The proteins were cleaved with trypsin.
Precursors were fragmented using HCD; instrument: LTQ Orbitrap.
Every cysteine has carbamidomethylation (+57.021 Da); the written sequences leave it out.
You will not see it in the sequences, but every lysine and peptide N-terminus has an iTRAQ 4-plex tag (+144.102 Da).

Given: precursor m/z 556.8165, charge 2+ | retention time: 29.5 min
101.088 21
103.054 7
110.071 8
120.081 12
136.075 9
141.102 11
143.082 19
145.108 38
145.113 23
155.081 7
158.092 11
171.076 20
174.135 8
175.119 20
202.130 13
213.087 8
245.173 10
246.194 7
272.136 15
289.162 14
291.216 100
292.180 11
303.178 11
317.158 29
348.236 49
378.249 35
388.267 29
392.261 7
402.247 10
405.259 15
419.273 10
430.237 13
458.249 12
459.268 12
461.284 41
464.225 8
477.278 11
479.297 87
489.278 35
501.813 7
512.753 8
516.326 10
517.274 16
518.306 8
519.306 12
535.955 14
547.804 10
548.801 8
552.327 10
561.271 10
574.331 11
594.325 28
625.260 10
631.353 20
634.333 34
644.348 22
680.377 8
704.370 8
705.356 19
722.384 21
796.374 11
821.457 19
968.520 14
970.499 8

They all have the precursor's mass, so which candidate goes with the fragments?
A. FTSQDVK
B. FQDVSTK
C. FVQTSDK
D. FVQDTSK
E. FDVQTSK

D fits best. b and y ion matches: 3 for A, 6 for B, 6 for C, 9 for D and 6 for E.

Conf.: 90%
Labelled peaks: y1 291.216, y3 479.297, y3-H2O 461.284, y2 378.249, b4 634.333, y4 594.325, y5 722.384, y5-NH3 705.356, y6 821.457, b3 519.306, imm(F) 120.081, b1 292.180, prec-H2O++ 547.804, y5-H2O 704.370